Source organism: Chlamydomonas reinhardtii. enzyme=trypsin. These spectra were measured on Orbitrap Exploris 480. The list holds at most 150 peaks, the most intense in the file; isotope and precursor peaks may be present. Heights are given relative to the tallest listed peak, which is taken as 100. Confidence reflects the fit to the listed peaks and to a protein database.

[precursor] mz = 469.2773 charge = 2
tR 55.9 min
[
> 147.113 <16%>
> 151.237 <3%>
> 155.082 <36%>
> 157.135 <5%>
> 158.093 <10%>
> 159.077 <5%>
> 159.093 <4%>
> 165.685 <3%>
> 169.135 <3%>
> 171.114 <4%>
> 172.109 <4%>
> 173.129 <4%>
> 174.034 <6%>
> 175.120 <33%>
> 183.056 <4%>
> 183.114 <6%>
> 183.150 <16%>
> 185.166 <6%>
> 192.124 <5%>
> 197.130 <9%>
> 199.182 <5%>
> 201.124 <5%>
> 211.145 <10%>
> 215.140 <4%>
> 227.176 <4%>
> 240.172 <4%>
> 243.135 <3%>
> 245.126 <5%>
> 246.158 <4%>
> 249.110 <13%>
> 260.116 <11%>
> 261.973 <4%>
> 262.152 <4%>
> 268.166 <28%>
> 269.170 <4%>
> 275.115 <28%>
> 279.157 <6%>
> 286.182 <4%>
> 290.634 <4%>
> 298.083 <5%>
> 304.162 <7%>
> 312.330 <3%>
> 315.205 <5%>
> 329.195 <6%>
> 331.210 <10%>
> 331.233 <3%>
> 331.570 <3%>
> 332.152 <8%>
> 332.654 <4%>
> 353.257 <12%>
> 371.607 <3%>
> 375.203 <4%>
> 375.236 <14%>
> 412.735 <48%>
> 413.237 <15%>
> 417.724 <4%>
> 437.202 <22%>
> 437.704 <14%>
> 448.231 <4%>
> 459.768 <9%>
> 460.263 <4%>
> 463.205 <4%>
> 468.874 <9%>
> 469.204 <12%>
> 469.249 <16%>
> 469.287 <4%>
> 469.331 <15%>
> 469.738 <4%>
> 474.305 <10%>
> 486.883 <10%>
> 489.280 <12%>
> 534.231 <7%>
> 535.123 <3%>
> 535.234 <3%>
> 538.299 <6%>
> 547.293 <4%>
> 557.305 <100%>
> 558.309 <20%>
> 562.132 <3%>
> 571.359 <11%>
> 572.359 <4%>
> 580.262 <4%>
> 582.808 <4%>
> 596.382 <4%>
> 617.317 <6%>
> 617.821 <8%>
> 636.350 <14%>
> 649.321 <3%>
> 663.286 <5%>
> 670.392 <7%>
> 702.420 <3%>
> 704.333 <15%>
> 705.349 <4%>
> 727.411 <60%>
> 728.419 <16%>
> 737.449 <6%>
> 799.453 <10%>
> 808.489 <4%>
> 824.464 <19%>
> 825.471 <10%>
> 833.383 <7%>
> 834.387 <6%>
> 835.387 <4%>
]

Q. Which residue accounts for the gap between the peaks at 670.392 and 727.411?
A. Spacing 57.019 -> glycine (G), residue mass 57.021.

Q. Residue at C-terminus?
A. Arginine, R.

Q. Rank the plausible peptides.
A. LPGLPEGVR (prob. 99%)

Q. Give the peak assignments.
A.
internal-PG 155.082
y1-NH3 158.093
internal-GL 171.114
y1 175.120
a2 183.150
b2 211.145
a3 240.172
b3 268.166
b3 M+1 269.170
y5++ 279.157
y3 331.210
y8++ 412.735
y8++ M+1 413.237
y5 557.305
y5 M+1 558.309
y6 670.392
y7 727.411
y7 M+1 728.419
y8 824.464
y8 M+1 825.471

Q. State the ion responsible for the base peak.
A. The ion at m/z 557.305 is y5, corresponding to the last 5 residues (PEGVR), charge 1+.

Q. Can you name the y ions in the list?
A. y1, y3, y5, y6, y7 and y8.